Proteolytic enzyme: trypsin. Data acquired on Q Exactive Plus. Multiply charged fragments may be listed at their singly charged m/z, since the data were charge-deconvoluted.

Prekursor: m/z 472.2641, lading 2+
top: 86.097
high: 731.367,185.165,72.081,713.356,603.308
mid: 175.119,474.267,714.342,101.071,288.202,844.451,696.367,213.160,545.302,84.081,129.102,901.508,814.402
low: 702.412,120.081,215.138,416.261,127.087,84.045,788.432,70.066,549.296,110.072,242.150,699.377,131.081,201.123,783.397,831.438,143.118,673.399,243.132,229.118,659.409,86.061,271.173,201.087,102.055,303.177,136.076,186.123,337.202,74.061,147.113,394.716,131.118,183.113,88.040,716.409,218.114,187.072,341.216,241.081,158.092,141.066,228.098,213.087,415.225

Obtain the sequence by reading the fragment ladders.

From precursor m/z 472.2641 and charge 2+, the neutral mass comes to 942.514 Da.

With water plus a proton (19.018) as the starting point, the y ladder from the C-terminus reads:
y1 175.119: +156.101 = R
y2 288.202: +113.083 = L/I
y? 474.267: +186.065 = perhaps W, or A + D, or E + G (order unknown)
y? 603.308: +129.041 = E
y? 731.367: +128.059 = Q
y? 844.451: +113.084 = L/I
Subtracting the last y ion from MH+: 99.07 = V

b ions read from the N-terminal end; the starting point is a proton (1.007):
b2 213.160: +212.153 = perhaps L/I + V (order unknown)
b3 341.216: +128.056 = Q

That gives VLQE<gap 186.065>LR; these steps do not settle the rest. Any L could be I.

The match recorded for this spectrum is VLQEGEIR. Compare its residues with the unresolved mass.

186.065: GE, 186.064 by calculation
Peptide mass: 942.513 Da (calculated).

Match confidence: near certain
Fragment ions: 72.081 (imm(V)); 84.045 (imm(E-H2O)); 86.097 (imm(L/I)); 101.071 (imm(Q)); 102.055 (imm(E)); 158.092 (y1-NH3); 175.119 (y1); 185.165 (a2); 187.072 (int(EG)); 213.160 (b2); 215.138 (int(EI-CO)); 242.150 (int(LQ)); 243.132 (int(EI)); 271.173 (y2-NH3); 288.202 (y2); 341.216 (b3); 474.267 (y4); 603.308 (y5); 713.356 (y6-H2O); 714.342 (y6-NH3); 731.367 (y6); 844.451 (y7)